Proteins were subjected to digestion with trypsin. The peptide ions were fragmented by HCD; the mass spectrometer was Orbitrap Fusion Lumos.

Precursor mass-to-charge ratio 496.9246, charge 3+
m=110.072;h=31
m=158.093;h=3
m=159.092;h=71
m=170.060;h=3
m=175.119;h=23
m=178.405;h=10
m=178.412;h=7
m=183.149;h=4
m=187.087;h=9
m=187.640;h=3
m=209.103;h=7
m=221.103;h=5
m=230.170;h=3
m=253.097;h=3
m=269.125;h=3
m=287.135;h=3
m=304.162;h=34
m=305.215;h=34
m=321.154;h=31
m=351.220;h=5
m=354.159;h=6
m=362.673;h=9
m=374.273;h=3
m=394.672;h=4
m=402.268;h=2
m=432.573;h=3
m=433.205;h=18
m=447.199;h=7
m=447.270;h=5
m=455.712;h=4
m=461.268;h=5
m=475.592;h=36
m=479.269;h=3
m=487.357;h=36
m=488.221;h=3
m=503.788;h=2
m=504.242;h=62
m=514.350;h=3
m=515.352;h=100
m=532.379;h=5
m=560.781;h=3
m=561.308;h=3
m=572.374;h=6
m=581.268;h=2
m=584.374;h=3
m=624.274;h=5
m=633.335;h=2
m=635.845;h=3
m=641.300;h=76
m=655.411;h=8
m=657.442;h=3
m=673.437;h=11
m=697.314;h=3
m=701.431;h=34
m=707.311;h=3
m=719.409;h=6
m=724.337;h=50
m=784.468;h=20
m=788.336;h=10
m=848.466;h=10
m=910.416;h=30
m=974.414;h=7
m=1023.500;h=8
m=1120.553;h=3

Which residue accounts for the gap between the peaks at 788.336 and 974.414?
Between the peaks lies a gap of 186.078, matching tryptophan (W), for which the residue mass is 186.079.

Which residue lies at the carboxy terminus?
Arginine, symbol R.

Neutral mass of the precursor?
Evaluating 3 × (m/z − 1.00728) gives 1487.752 Da.

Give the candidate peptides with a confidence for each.
1. [TMTpro]-PIWM[Oxidation]HAEER	almost certain

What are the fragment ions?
{"immonium H": 110.072, "y1-NH3": 158.093, "immonium W": 159.092, "y1": 175.119, "int HA": 209.103, "y2-NH3": 287.135, "y2": 304.162, "intact tag": 305.215, "y5++": 321.154, "y6-CH4SO++": 362.673, "a1": 374.273, "y6++": 394.672, "b1": 402.268, "y3": 433.205, "precursor-CH4SO+++": 475.592, "a2": 487.357, "y4": 504.242, "b2": 515.352, "y5-NH3": 624.274, "y5": 641.300, "a3": 673.437, "b3": 701.431, "y6-CH4SO": 724.337, "b4-CH4SO": 784.468, "y6": 788.336, "b4": 848.466, "y7-CH4SO": 910.416, "y7": 974.414, "y8-CH4SO": 1023.500}

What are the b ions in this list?
b1, b2, b3 and b4.

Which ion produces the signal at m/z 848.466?
The peak at m/z 848.466 belongs to b4, i.e. the first 4 residues (PIWM), charge 1+.

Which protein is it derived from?
Kinesin light chain 1 (KLC1, Q07866), residues 425 to 433 (not unique: other genes encoding it, 2).